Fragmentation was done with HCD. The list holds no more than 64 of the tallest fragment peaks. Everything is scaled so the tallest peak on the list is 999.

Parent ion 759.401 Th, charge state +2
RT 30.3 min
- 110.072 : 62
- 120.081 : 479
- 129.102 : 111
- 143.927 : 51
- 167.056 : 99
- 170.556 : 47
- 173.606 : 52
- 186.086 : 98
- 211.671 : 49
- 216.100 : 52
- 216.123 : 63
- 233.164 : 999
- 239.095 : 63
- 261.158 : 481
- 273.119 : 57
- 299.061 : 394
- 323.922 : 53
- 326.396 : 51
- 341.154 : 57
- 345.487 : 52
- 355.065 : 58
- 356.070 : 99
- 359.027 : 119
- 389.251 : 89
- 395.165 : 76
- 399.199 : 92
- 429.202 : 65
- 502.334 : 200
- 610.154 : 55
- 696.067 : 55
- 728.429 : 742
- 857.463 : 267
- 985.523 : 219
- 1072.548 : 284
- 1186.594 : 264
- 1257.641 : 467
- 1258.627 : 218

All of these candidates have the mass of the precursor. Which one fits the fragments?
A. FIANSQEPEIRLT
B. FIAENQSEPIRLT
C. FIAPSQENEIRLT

Chosen: A (FIANSQEPEIRLT). The matched b and y ions number 9 for A, 6 for B and 5 for C.

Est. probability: 99%
Ions assigned: 120.081: immonium F, 186.086: internal-AN, 233.164: a2, 261.158: b2, 273.119: internal-ANS, 389.251: y3, 502.334: y4, 728.429: y6, 857.463: y7, 985.523: y8, 1072.548: y9, 1186.594: y10, 1257.641: y11